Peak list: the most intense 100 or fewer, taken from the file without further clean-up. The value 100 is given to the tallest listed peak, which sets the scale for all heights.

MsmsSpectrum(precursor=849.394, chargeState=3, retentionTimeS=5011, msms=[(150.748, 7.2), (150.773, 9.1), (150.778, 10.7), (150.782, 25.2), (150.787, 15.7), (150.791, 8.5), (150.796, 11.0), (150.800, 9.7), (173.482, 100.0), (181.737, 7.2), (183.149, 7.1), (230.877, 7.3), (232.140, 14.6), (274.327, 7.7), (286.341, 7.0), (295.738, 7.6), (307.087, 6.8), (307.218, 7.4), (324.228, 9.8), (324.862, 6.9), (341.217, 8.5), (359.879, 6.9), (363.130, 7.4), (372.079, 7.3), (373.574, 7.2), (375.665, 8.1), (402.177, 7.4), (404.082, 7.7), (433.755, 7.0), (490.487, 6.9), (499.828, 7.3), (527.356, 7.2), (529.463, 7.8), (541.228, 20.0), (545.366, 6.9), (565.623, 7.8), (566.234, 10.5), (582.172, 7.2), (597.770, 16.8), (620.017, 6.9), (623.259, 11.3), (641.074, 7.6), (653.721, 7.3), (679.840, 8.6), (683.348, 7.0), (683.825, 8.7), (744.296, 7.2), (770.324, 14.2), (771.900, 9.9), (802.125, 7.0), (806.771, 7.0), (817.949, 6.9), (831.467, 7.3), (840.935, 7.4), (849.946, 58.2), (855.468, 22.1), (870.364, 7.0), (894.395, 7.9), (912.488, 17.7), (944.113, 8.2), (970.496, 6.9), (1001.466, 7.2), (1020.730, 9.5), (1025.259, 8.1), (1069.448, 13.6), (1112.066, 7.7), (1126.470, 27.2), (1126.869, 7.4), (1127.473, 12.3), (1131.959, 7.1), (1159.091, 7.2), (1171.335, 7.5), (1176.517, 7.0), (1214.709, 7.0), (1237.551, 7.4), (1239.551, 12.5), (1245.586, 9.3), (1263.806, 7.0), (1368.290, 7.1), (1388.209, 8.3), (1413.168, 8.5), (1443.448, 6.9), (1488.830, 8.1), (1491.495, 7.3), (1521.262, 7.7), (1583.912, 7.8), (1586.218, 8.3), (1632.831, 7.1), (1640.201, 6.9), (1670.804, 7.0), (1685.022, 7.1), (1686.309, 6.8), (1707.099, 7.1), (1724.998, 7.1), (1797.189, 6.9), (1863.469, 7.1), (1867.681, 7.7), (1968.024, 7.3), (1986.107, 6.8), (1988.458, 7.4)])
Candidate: EGEM(ox)KTEYPIIIGGQNFGC(cam)GSSR (fairly confident, 90%)
Mods: oxidation on M4 and carbamidomethylation on C19
Formula: C107H168N30O38S2
Monoisotopic mass: 2545.1577 Da
Share of listed intensity explained: 14%
Organism: Chlamydomonas reinhardtii
Stretches of unproven order: E1-P9, G14-N16, C19-R23
Matched peaks:
ion	m/z
b9++	541.228
y5	566.234
b10++	597.770
y6	623.259
y7	770.324
y10	1069.448
y11	1126.470
y11 isotope	1127.473
b10-H2O	1176.517
y12	1239.551
Apparently also in the isolation window: VGLALADM(ox)GPGGDVVVGR [z=2] - y2 232.140, b4 341.217, y9 855.468, y10 912.488, y13 1245.586

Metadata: Species: Chlamydomonas reinhardtii. Experimental condition: material: soluble secretome of mating gametes; extract: SDS-PAGE gel slice, tryptic digest. Proteolysis was carried out with trypsin. The mass spectrometer used was Orbitrap Fusion, with HCD as the fragmentation method.